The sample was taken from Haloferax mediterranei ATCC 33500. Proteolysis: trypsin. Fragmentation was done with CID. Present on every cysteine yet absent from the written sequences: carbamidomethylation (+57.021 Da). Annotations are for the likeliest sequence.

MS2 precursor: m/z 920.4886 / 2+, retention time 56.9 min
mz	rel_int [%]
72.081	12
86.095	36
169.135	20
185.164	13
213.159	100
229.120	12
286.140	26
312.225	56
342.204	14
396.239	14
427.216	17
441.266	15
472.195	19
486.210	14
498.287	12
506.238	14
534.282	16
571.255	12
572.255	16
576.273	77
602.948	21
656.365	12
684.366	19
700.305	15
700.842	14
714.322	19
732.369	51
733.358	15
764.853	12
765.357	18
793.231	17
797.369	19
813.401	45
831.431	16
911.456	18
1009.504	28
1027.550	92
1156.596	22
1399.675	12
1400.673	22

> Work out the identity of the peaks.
[(576.273, "y6"), (732.369, "y8"), (831.431, "y9"), (1027.550, "y11"), (1156.596, "y12"), (1399.675, "y15"), (764.853, "y16++"), (213.159, "b2"), (312.225, "b3"), (441.266, "b4"), (498.287, "b5"), (684.366, "b7"), (813.401, "b8"), (1009.504, "b10"), (185.164, "a2"), (911.456, "p-H2O++"), (229.120, "int VE"), (286.140, "int VEG"), (342.204, "int LVE"), (72.081, "imm(V)"), (86.095, "imm(L/I)"), (765.357, "y16++ isotope")]

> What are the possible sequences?
VLVEGGEEPVVGVAGTGDR (good, 90%)

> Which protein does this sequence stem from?
Stress response protein (HFX_0394, I3R1M0), residues 41 to 59.

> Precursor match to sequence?
Theoretical m/z 920.4760; mass error +13.7 ppm.

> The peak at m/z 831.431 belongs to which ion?
m/z 831.431 is identified as y9, representing the last 9 residues (VGVAGTGDR), charge 1+.